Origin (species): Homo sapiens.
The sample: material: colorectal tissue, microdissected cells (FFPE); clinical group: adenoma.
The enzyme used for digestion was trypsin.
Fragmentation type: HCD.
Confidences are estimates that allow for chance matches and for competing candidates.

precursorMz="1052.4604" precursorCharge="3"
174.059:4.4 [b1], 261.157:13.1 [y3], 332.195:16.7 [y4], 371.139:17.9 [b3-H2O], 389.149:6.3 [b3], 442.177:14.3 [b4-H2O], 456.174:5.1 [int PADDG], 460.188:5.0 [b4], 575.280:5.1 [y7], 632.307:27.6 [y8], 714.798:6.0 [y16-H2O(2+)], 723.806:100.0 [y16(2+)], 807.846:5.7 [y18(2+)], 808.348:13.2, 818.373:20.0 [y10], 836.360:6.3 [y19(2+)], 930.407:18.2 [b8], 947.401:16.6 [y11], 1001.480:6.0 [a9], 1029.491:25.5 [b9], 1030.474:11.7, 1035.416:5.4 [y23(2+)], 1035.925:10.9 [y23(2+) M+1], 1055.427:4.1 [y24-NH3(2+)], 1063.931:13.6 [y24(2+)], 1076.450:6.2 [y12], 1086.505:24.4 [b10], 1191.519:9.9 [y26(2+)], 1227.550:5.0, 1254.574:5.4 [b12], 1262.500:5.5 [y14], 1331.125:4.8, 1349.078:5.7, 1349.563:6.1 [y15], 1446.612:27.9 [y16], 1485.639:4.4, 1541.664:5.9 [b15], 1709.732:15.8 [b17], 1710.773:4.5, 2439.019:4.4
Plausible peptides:
1) [+42.0106]-MNTADQARVGPADDGPAPSGEEEGEGGGEAGGK: 99%
Mods: acetylation on the N-terminus | Calculated mass: 3154.3381 Da | Explained intensity: 90% | Precursor neutral mass: 3154.359 Da